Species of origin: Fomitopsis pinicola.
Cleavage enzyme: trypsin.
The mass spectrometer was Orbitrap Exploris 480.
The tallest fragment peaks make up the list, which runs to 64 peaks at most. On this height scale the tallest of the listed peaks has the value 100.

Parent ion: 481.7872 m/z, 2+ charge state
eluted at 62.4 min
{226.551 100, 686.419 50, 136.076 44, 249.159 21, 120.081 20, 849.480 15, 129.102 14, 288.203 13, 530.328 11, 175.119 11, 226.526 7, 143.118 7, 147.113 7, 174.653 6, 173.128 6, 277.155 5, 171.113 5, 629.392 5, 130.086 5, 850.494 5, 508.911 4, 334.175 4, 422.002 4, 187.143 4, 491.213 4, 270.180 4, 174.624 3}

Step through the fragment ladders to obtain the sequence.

Charge 2+ and m/z 481.7872 put the neutral mass of the precursor at 961.560 Da.

The y series is read from the C-terminus and starts from water plus a proton (19.018):
y1 175.119: +156.101 = R
y2 288.203: +113.084 = L/I
y4 530.328: +242.125 = possibly E + L/I, or K + N
y5 629.392: +99.064 = V
y6 686.419: +57.027 = G
y7 849.480: +163.061 = Y
Final y -> MH+: 113.09 = L/I

b-ion series, N-terminus onward, starting at 1.007 (a proton):
b2 277.155: +276.148 = possibly L/I + Y
b3 334.175: +57.020 = G

So far the sequence reads LYGV(242.125 Da)LR, with masses in place of the unread parts. Leu and Ile weigh the same, so both are written L.

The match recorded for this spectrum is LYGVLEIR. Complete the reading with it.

Gap 242.125 -> LE (242.127)
Its calculated mass is 961.560 Da, and the precursor gives 961.560.

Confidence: 99%
Labelled peaks: 136.076: imm(Y) | 175.119: y1 | 249.159: a2 | 270.180: GVL internal | 277.155: b2 | 288.203: y2 | 334.175: b3 | 530.328: y4 | 629.392: y5 | 686.419: y6 | 849.480: y7